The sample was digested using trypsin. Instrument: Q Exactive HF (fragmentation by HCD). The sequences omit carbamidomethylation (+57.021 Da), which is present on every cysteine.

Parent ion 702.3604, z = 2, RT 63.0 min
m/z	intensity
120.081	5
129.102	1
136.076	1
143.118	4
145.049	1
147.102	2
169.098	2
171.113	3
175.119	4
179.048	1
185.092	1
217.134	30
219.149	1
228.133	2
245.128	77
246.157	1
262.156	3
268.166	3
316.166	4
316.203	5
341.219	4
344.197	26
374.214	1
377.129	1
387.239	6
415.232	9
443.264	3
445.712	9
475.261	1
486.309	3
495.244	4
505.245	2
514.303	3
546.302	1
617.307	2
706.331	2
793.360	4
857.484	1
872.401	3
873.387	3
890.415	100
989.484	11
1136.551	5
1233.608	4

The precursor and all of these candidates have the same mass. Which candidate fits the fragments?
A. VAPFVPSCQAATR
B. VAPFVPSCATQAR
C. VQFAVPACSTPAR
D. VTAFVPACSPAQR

B. b and y ions with a match: 15 for A, 18 for B, 3 for C and 2 for D.

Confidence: near certain, 99%
Ion assignments: imm F 120.081, a2 143.118, int. AP 169.098, b2 171.113, y1 175.119, int. PS 185.092, int. PF-CO 217.134, int. PF 245.128, y2 246.157, b3 268.166, int. APF 316.166, int. PFV 344.197, y3 374.214, a4 387.239, b4 415.232, y8^2 445.712, y4 475.261, a5 486.309, y9^2 495.244, b5 514.303, y5 546.302, y11^2 617.307, y6 706.331, y7 793.360, y8-H2O 872.401, y8-NH3 873.387, y8 890.415, y9 989.484, y10 1136.551, y11 1233.608